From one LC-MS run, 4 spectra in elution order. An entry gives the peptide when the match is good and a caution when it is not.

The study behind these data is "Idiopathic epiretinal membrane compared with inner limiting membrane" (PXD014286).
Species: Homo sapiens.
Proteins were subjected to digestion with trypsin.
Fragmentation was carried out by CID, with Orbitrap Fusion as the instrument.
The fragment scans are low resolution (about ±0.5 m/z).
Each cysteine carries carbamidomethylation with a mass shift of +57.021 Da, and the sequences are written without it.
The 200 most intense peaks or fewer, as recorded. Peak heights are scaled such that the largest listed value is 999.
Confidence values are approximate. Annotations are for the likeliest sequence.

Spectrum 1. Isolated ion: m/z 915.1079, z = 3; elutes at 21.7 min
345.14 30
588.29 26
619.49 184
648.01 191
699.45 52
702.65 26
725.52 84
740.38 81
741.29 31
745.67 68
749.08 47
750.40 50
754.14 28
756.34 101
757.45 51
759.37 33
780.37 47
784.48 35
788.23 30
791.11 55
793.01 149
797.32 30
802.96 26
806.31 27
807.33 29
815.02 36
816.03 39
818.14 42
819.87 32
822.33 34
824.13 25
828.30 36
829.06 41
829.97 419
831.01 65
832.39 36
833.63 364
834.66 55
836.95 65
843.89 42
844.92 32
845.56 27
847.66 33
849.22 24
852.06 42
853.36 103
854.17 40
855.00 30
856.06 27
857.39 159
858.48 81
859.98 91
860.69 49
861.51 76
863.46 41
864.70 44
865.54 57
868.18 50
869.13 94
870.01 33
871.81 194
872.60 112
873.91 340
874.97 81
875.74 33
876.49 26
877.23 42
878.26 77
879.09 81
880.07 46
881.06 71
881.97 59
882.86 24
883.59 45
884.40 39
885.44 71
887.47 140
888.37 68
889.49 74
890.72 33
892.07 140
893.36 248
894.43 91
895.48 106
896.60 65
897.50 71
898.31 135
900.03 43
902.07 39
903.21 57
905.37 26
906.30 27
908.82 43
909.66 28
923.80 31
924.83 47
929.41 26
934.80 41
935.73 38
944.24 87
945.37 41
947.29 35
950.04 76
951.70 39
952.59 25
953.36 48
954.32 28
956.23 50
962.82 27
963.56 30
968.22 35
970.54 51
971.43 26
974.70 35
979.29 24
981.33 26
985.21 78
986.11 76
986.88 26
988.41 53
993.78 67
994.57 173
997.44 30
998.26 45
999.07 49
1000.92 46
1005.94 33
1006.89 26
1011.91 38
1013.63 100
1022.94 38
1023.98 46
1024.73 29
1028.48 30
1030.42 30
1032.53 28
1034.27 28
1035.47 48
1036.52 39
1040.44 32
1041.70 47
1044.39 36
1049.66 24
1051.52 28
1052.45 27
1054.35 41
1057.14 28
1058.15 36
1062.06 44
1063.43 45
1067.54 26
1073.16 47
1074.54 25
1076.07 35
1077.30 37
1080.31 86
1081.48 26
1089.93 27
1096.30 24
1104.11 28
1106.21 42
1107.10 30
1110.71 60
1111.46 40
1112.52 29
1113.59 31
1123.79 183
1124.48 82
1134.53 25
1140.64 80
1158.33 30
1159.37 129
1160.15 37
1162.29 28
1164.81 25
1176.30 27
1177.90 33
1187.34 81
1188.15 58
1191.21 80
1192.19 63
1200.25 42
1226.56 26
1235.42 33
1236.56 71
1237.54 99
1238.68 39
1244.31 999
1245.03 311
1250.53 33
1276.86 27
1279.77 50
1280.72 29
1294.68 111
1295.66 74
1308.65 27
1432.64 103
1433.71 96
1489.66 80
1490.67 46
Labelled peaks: 345.14 [y3], 756.34 [y8], 857.39 [y9], 1140.64 [y12], 1237.54 [y13], 619.49 [y13(2+)], 1294.68 [y14], 648.01 [y14(2+)], 1080.31 [y23(2+)], 1123.79 [y24(2+)], 1159.37 [y25(2+)], 1244.31 [y27(2+)], 829.97 [y27(3+)], 725.52 [b16(2+)], 944.24 [b21(2+)], 740.38 [b9-NH3], 895.48 [b10-H2O], 1191.21 [b27-H2O(2+)], 887.47 [y19(2+) or b20(2+)], 741.29 [b9-NH3+i], 858.48 [y9+i], 896.60 [b10-H2O+i], 1238.68 [y13+i], 1295.66 [y14+i]
Best hit: QGAP(ox)GASGDRGP(ox)P(ox)GPVGPP(ox)GLTGPAGEP(ox)GR
Confidence in the match: uncertain
Runners-up: n/a

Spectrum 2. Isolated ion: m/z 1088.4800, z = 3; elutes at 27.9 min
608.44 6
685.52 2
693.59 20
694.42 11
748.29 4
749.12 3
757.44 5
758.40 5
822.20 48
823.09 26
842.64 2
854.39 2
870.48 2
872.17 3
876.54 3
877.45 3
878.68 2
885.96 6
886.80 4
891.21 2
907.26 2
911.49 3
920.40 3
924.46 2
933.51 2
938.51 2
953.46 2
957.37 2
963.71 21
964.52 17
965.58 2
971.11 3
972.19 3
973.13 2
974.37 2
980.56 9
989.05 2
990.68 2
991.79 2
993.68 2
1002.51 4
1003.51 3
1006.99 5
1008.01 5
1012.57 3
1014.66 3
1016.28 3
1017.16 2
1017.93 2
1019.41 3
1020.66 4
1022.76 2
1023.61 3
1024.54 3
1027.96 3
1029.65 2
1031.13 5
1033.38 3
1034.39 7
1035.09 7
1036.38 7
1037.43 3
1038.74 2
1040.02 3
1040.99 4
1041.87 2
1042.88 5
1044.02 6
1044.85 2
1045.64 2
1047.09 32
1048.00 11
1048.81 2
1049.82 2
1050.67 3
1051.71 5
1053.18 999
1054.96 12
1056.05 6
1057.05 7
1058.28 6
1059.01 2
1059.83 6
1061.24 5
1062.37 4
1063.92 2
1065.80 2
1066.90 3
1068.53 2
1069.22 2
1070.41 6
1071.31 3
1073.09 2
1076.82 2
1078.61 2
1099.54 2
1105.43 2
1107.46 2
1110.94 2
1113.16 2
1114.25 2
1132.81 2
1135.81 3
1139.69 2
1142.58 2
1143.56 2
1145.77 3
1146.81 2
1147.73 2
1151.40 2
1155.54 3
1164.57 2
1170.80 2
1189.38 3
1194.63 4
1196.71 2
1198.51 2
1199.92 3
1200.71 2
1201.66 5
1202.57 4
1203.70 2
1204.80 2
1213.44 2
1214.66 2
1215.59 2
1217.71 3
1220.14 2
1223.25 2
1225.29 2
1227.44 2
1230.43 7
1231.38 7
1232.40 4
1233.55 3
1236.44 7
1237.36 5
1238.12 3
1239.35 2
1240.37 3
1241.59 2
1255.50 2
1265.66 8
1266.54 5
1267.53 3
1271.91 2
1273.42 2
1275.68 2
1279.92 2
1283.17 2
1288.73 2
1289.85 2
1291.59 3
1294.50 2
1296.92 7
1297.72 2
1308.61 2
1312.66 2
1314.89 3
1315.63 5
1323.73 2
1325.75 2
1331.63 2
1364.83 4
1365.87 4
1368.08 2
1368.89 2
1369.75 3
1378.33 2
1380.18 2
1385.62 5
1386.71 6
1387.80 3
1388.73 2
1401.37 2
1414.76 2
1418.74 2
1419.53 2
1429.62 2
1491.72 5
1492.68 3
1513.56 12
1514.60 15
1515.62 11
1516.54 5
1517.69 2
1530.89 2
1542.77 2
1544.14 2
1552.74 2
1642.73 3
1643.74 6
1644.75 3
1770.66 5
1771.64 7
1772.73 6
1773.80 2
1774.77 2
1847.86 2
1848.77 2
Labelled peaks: 1053.18 [b20(2+)]
Best hit: QGSSVSQDSDSEGHSEDSERWSGSASRNHR as its M+2 isotope
Confidence in the match: uncertain
Runners-up: n/a

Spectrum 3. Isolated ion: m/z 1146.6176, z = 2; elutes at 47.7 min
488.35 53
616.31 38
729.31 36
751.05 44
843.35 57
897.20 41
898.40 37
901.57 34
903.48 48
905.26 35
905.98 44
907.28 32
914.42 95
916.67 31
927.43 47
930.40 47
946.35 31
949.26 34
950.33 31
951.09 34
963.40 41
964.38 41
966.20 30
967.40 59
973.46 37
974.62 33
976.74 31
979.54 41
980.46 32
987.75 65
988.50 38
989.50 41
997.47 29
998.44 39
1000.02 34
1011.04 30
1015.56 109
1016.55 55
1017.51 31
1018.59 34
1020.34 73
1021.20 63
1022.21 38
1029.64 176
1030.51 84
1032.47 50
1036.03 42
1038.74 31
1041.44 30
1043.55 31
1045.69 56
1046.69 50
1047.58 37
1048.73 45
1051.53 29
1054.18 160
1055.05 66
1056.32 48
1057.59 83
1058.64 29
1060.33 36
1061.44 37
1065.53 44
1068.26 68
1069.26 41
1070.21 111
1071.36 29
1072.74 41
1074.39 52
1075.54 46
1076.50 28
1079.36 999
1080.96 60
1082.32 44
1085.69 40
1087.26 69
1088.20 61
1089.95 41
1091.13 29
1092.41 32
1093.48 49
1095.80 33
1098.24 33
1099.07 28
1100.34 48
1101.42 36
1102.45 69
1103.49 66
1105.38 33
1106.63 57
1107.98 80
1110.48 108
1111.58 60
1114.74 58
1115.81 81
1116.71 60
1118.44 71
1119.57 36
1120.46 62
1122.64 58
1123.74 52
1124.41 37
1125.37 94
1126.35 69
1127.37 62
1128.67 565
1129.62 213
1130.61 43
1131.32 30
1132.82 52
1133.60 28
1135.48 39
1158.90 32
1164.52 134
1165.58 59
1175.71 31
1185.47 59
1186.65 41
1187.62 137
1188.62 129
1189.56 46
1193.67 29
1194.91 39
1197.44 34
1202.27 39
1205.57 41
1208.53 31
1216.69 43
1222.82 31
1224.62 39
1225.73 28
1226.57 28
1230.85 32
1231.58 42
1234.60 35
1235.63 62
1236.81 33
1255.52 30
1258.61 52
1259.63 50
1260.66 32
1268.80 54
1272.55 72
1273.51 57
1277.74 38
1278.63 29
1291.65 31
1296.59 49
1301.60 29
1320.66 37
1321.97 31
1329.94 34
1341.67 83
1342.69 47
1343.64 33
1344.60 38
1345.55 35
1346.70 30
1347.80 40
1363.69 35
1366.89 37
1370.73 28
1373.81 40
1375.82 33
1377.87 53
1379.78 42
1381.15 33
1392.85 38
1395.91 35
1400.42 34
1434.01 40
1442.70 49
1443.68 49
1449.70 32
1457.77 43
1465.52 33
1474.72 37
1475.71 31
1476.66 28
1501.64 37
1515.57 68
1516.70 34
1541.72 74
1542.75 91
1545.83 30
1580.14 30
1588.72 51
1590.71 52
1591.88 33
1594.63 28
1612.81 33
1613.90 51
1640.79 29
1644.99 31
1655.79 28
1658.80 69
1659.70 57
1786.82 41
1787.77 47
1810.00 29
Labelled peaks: 963.40 [y9], 1164.52 [y12], 1277.74 [y13], 1449.70 [y15], 1612.81 [y16], 843.35 [b8], 914.42 [b9], 1015.56 [b10], 1128.67 [b11], 1185.47 [b12], 1272.55 [b13], 1442.70 [b15], 1541.72 [b16], 1655.79 [b17], 997.47 [b10-H2O], 998.44 [b10-NH3], 1110.48 [b11-H2O], 1016.55 [b10+i], 1129.62 [b11+i], 1165.58 [y12+i], 1186.65 [b12+i], 1273.51 [b13+i], 1278.63 [y13+i], 1443.68 [b15+i]
Best hit: AGVQQPVYATIGSGIVNTAFTVV
Confidence in the match: probable
Runners-up: n/a
Theoretical neutral mass: 2291.2161 Da
Protein match: Solute carrier family 2, facilitated glucose transporter member 1 (SLC2A1, P11166)
Peptide ends: one end was not made by the enzyme

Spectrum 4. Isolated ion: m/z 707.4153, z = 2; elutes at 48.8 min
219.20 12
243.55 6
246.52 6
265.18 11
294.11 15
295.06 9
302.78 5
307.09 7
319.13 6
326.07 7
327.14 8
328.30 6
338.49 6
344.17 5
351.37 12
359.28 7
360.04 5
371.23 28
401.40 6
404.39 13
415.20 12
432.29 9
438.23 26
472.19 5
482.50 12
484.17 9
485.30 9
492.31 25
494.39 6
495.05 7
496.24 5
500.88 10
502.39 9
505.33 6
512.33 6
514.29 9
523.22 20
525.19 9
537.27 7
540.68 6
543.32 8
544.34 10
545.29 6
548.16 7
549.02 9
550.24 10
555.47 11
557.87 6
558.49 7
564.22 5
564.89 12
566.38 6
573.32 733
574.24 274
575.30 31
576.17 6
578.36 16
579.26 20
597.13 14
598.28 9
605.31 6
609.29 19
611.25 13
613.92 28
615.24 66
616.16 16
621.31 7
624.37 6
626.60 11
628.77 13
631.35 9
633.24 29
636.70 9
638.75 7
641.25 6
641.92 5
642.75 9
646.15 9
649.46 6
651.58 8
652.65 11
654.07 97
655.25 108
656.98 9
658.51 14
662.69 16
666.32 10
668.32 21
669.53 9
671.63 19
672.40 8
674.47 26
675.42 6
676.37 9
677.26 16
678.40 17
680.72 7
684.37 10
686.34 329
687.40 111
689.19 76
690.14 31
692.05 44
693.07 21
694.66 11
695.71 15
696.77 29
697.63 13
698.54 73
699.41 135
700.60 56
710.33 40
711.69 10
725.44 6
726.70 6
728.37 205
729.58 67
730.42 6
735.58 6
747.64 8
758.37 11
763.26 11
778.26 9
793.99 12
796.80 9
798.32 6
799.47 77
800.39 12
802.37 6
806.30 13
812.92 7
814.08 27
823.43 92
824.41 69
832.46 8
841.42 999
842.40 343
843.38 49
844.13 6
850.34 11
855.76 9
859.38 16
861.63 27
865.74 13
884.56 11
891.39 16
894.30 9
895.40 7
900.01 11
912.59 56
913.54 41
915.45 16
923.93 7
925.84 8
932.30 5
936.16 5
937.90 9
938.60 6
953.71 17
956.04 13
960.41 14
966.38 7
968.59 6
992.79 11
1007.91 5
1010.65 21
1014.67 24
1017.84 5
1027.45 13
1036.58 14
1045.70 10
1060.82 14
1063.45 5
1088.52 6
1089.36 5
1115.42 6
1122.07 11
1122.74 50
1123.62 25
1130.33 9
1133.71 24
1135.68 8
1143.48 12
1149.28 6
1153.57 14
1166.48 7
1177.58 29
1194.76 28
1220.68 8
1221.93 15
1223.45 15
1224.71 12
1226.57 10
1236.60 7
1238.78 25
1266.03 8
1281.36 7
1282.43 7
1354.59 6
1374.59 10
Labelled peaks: 573.32 [y6], 686.34 [y7], 799.47 [y8], 912.59 [y9], 615.24 [b6], 728.37 [b7], 841.42 [b8], 1122.74 [b11], 668.32 [y7-H2O], 710.33 [b7-H2O], 823.43 [b8-H2O], 698.54 [precursor-H2O(2+)], 574.24 [y6+i], 616.16 [b6+i], 687.40 [y7+i], 800.39 [y8+i], 842.40 [b8+i], 913.54 [y9+i], 1123.62 [b11+i]
Best hit: TDIATLLIPAITTA
Confidence in the match: probable
Runners-up: n/a
Theoretical neutral mass: 1412.8126 Da
Protein match: Basement membrane-specific heparan sulfate proteoglycan core protein (HSPG2, P98160)
Peptide ends: one end was not made by the enzyme